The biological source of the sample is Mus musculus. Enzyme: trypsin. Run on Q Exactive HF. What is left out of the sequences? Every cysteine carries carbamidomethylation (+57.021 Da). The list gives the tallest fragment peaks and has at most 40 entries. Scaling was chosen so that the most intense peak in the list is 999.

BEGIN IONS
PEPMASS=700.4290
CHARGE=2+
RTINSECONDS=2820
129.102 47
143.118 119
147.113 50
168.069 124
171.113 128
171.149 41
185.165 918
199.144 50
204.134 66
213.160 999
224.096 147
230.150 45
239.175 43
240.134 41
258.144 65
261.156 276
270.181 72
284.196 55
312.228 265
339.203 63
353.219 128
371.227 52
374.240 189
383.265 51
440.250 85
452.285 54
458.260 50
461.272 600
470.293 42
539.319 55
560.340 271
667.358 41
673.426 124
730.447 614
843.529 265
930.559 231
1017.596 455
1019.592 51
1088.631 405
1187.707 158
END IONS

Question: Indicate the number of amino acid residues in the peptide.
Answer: Length: 15 residues.

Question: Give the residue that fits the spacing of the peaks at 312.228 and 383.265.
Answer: The two peaks differ by 71.037; this matches alanine (A), residue mass 71.037.

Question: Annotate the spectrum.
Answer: 129.102 [y1-H2O] | 143.118 [int(VA-CO)] | 147.113 [y1] | 171.113 [int(VA)] | 171.149 [int(VV-CO)] | 185.165 [a2] | 199.144 [int(VV)] | 204.134 [y2] | 213.160 [b2] | 240.134 [int(VAS-H2O)] | 258.144 [int(VAS)] | 261.156 [y3] | 270.181 [int(VVA)] | 284.196 [int(LGL)] | 312.228 [b3] | 371.227 [int(SLGL)] | 374.240 [y4] | 383.265 [b4] | 452.285 [b5-H2O] | 461.272 [y5] | 470.293 [b5] | 539.319 [b6-H2O] | 560.340 [y6] | 673.426 [y7] | 730.447 [y8] | 843.529 [y9] | 930.559 [y10] | 1017.596 [y11] | 1088.631 [y12] | 1187.707 [y13]

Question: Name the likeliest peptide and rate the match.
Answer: LVVASSLGLVSLGGK [confident]

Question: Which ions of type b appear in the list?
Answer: b2, b3, b4 and b5.

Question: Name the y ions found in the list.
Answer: y1, y2, y3, y4, y5, y6, y7, y8, y9, y10, y11, y12 and y13.

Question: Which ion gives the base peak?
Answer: m/z 213.160 is assigned as b2, that is, the first 2 residues (LV), charge 1+.